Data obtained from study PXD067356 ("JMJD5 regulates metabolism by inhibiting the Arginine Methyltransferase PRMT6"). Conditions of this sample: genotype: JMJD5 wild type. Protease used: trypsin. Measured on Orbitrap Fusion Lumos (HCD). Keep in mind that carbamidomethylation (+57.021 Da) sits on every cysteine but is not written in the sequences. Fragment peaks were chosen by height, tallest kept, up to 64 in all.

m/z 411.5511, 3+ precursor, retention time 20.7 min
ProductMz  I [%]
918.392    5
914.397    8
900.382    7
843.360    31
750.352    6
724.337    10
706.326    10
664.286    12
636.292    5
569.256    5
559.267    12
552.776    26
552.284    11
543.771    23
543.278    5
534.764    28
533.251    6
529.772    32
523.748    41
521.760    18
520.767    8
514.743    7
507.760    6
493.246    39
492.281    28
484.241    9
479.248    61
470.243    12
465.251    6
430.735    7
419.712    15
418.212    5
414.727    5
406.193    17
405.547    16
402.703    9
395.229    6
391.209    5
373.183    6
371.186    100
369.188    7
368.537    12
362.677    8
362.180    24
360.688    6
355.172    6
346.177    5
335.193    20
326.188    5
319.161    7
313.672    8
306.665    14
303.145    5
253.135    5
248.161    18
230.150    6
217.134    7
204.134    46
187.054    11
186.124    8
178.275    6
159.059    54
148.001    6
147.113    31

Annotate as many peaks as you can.
147.11 is y1 | 248.16 is y2 | 395.23 is y3 | 492.28 is y4 | 430.74 is y7^2+ | 368.54 is y9^3+ | 373.18 is b3 | 313.67 is b5^2+ | 371.19 is b6^2+ | 419.71 is b7^2+ | 493.25 is b8^2+ | 543.77 is b9^2+ | 230.15 is y2-H2O | 355.17 is b3-H2O | 724.34 is b6-NH3 | 362.18 is b6-H2O^2+ | 362.68 is b6-NH3^2+ | 484.24 is b8-H2O^2+ | 534.76 is b9-H2O^2+ | 405.55 is p-H2O^3+ | 346.18 is internal-PFT | 369.19 is internal-PRD

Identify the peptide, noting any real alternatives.
- ESRPRDPFTK, probability 99%